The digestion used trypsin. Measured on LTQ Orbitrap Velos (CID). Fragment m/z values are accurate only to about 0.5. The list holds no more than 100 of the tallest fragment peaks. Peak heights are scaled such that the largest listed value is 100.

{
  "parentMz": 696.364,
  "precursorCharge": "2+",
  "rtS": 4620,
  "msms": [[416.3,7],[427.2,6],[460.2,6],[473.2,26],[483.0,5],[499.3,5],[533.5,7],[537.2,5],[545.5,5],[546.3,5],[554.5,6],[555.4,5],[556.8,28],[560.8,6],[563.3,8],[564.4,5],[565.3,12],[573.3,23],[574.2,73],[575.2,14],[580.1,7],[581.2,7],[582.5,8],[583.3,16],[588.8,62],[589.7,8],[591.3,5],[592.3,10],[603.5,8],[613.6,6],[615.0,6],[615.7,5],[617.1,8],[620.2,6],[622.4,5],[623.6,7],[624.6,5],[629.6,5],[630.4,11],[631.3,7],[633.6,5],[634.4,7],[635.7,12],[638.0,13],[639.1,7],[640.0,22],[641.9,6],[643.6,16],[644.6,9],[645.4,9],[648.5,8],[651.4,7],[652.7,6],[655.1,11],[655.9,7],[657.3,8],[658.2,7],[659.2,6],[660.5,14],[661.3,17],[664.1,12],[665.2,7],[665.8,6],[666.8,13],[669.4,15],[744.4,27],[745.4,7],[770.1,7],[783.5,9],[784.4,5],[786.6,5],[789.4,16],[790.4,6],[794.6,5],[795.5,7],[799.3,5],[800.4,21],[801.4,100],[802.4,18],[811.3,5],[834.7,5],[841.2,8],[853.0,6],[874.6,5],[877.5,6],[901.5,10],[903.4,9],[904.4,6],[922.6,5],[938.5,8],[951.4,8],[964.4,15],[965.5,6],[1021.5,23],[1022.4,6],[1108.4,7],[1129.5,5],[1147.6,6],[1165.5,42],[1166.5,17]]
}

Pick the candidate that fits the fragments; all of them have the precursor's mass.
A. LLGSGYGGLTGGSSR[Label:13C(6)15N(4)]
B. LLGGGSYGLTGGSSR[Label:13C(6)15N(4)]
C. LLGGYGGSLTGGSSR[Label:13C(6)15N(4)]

A, peptide LLGSGYGGLTGGSSR[Label:13C(6)15N(4)]. Count the b and y ions that match: 15 for A, 10 for B and 9 for C.

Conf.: 99%
Identified fragments: 416.3 = y4+; 473.2 = y5+; 574.2 = y6+; 744.4 = y8+; 801.4 = y9+; 964.4 = y10+; 1021.5 = y11+; 1108.4 = y12+; 1165.5 = y13+; 583.3 = y13++; 640.0 = y14++; 591.3 = b6+; 669.4 = y7-H2O+; 1147.6 = y13-H2O+; 573.3 = b6-H2O+; 800.4 = b9-H2O+; 901.5 = b10-H2O+; 563.3 = a6+; 575.2 = y6+ isotope; 745.4 = y8+ isotope; 802.4 = y9+ isotope; 965.5 = y10+ isotope; 1022.4 = y11+ isotope; 1166.5 = y13+ isotope